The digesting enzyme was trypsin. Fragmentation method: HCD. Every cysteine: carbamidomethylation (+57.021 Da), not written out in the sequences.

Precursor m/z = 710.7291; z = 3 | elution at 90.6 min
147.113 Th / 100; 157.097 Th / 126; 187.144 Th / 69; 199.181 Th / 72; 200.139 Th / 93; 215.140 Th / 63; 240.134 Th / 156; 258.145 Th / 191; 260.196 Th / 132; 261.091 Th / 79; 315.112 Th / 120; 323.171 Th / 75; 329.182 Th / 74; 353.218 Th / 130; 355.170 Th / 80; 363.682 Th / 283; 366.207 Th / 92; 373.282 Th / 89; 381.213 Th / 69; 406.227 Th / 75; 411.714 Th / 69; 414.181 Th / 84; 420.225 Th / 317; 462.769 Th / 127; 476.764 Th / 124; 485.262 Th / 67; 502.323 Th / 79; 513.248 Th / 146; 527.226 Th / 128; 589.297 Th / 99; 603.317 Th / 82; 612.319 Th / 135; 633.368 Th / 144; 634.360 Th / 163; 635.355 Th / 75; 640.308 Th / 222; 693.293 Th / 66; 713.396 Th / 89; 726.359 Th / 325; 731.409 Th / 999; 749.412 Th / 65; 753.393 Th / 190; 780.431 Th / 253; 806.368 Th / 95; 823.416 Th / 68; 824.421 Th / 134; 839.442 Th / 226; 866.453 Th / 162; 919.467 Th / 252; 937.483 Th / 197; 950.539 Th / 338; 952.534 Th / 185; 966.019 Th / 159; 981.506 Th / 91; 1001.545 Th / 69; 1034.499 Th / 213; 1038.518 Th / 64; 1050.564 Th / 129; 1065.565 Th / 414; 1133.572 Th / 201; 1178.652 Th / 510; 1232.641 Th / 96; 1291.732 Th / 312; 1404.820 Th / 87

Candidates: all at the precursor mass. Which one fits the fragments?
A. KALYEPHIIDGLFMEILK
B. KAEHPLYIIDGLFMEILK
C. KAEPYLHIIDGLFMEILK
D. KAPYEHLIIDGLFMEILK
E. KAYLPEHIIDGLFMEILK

The answer is D. Matched b and y ions stand at 19 for A, 20 for B, 21 for C, 23 for D and 19 for E.

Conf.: 99%
Ion assignments: 147.11 [y1], 260.20 [y2], 373.28 [y3], 187.14 [y3++], 502.32 [y4], 633.37 [y5], 780.43 [y6], 950.54 [y8], 1065.57 [y9], 1178.65 [y10], 1291.73 [y11], 1404.82 [y12], 966.02 [y16++], 1001.55 [y17++], 200.14 [b2], 589.30 [b5], 726.36 [b6], 363.68 [b6++], 839.44 [b7], 420.23 [b7++], 952.53 [b8], 476.76 [b8++], 749.41 [b13++], 355.17 [b6-NH3++], 411.71 [b7-NH3++], 261.09 [int ME], 527.23 [int PYEH], 640.31 [int PYEHL], 753.39 [int PYEHLI]